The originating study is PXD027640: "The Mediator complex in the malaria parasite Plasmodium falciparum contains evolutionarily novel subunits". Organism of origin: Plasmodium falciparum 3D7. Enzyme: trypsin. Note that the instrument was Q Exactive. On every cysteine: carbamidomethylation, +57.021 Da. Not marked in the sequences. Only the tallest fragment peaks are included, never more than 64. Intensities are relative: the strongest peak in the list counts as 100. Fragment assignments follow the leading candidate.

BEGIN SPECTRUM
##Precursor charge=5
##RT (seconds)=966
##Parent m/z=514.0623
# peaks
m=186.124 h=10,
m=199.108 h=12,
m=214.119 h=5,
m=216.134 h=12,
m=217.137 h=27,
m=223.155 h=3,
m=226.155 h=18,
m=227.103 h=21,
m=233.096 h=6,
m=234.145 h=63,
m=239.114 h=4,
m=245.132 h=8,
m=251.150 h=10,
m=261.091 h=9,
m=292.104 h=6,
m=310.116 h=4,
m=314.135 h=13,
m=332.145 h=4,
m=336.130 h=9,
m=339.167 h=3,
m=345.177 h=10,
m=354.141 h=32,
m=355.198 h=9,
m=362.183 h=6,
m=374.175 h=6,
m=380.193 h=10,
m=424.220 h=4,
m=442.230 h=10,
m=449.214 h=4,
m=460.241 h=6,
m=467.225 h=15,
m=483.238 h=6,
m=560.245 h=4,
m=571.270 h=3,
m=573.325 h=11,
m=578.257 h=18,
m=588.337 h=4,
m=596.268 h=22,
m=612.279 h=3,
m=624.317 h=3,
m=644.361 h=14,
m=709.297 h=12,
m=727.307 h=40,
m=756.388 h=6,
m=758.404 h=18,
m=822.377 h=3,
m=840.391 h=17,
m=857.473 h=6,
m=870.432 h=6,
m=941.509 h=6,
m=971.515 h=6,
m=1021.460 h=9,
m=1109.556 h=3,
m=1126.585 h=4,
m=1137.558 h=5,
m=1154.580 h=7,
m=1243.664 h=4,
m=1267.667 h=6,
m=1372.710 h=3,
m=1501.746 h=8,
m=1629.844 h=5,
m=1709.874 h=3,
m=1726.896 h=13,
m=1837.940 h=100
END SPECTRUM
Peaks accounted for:
- y2, 234.145
- y4, 460.241
- y5, 573.325
- y6, 644.361
- y7, 758.404
- y8, 857.473
- y9, 971.515
- y12, 1243.664
- y13, 1372.710
- y14, 1501.746
- y15, 1629.844
- y16, 1726.896
- b2, 245.132
- b3, 374.175
- b5, 624.317
- b7, 840.391
- y2-H2O, 216.134
- y3-H2O, 345.177
- y4-H2O, 442.230
- y16-NH3, 1709.874
- b7-H2O, 822.377
- a2, 217.137
- int. TDP, 314.135
- int. HTD-H2O, 336.130
- int. HTD, 354.141
- int. PKE, 355.198
- int. ELH-H2O, 362.183
- int. ELH, 380.193
- int. LHTD, 467.225
- int. PKEES, 571.270
Top candidate: LMELHTDPKEESGKNVNALPESK, 99%
PTMs: none; Chemical formula: C109H180N30O39S; Calculated monoisotopic mass: 2565.2745 Da; Precursor mass error: +0.3 ppm; Share of listed intensity explained: 48%; Cleavages seen: 15 of 22; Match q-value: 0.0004; Protein match: Small ribosomal subunit protein eS1 (RPS3A, O97313); Organism: Plasmodium falciparum; Neutral mass: 2565.275 Da; Stretches of unproven order: L1-M2, L4-H5, T6-D7, S12-K14, P20-E21, S22-K23